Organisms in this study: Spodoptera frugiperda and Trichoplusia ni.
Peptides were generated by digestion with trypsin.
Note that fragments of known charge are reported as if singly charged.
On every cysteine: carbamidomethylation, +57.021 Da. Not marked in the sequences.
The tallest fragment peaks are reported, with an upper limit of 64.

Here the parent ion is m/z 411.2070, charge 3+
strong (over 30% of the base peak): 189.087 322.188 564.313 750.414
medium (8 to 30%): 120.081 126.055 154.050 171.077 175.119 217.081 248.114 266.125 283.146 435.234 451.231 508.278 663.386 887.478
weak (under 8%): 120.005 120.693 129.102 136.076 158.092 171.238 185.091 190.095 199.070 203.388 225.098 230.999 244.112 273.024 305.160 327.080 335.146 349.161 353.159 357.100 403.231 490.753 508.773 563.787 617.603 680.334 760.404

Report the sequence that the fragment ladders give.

In neutral form, the 3+ precursor at m/z 411.2070 has a mass of 1230.599 Da.

y ladder, starting at 19.018 for water plus a proton, read from the C-terminus:
y1 175.119: +156.101 = R
y2 322.188: +147.069 = F
y3 451.231: +129.043 = E
y4 564.313: +113.082 = L/I
y5 663.386: +99.073 = V
y6 750.414: +87.028 = S
y7 887.478: +137.064 = H
Going from the last y ion to the whole peptide (MH+): 344.13 = unidentified residues

These steps get as far as <344.13>HSVLEFR, leaving the gaps open. Any L could be I.

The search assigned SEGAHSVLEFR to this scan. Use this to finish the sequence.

The gap of 344.13 is SEGA, calculated 344.133.
The peptide's calculated mass is 1230.599 Da.

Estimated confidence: very high, 99%
Explained peaks: 120.081 (immonium F) | 158.092 (y1-NH3) | 175.119 (y1) | 189.087 (a2) | 199.070 (b2-H2O) | 217.081 (b2) | 225.098 (internal HS) | 266.125 (internal GAH) | 305.160 (y2-NH3) | 322.188 (y2) | 353.159 (internal GAHS) | 435.234 (y7-H2O^2) | 451.231 (y3) | 508.278 (y9^2) | 563.787 (y10-H2O^2) | 564.313 (y4) | 663.386 (y5) | 750.414 (y6) | 887.478 (y7)